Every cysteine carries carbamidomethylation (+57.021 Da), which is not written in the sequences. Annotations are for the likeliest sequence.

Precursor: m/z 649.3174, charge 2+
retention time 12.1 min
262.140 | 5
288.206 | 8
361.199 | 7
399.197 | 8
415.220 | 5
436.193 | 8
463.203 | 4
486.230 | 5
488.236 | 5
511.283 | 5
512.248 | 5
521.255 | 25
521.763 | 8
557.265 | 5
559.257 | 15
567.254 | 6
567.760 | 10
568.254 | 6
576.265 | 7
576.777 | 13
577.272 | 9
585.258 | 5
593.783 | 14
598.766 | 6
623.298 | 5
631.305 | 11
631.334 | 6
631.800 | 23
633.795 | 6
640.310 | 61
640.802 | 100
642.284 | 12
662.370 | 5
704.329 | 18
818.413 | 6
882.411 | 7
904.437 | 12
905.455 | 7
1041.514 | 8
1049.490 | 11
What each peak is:
  262.140 y2 +DK
  399.197 y3 +H
  486.230 y4 +S
  557.265 y5 +A
  704.329 y6 +F
  904.437 y8 +SI
  1041.514 y9 +H
  521.255 y9++
  576.265 b10++
  512.248 y9-H2O++
  576.777 y10-NH3++
  463.203 b4-H2O
  577.272 b5-NH3
  882.411 b8-NH3
  567.254 b10-H2O++
  567.760 b10-NH3++
  640.310 precursor-H2O++
  640.802 precursor-NH3++
Best match: QQHSIFASHDK (99%)
Error: -0.7 ppm | Cleavages seen: 8 of 10 | Precursor neutral mass: 1296.620 Da | Residues the ladder does not order: S4-I5

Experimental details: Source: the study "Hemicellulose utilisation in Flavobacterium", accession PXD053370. The sample comes from Flavobacterium sp. F52. Digestion enzyme: trypsin. For these measurements the instrument was Orbitrap Fusion.